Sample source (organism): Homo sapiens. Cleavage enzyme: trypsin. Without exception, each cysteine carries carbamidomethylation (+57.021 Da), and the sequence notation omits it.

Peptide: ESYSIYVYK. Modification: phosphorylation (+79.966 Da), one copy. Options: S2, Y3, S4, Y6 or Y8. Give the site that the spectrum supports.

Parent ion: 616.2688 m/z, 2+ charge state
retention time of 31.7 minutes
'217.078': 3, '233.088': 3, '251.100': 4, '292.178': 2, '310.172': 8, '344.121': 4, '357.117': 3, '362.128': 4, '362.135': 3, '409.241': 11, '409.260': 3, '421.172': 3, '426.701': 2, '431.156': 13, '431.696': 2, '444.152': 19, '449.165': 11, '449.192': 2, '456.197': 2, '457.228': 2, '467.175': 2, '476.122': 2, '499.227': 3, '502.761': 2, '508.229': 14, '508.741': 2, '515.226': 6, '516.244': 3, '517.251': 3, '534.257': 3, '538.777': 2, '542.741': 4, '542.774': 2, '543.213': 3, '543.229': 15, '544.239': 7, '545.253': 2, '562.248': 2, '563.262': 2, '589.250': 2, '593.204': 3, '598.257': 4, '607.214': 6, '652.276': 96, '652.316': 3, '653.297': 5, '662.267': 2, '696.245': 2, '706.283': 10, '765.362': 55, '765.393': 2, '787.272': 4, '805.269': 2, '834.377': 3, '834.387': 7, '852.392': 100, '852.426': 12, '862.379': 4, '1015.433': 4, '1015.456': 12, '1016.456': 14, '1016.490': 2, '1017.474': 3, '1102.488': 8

The site is Y6, and the peptide is written ESYSIY(ph)VYK. b4 at 467.175, y4 at 652.276 and y5 at 765.362 can be explained by Y6 but not by S4. y2 at 310.172 and y3 at 409.241: consistent with Y6, not with Y8. Agreement with y4 at 652.276, y5 at 765.362 and y6 at 852.392 is found for Y6 but not for Y3.

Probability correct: 0.99
Peak labels:
- b2, 217.078
- y2, 310.172
- b3-H2O, 362.135
- y3, 409.241
- y6^2, 426.701
- int(SIY(ph)), 444.152
- b4-H2O, 449.165
- b4, 467.175
- y7-H2O^2, 499.227
- y7^2, 508.229
- y8-H2O^2, 542.741
- y8-NH3^2, 543.229
- b5-H2O, 562.248
- int(YSIY(ph)), 607.214
- y4, 652.276
- y5, 765.362
- b6-H2O, 805.269
- y6-H2O, 834.377
- y6, 852.392
- y7, 1015.456
- y7 M+1, 1016.456
- y8, 1102.488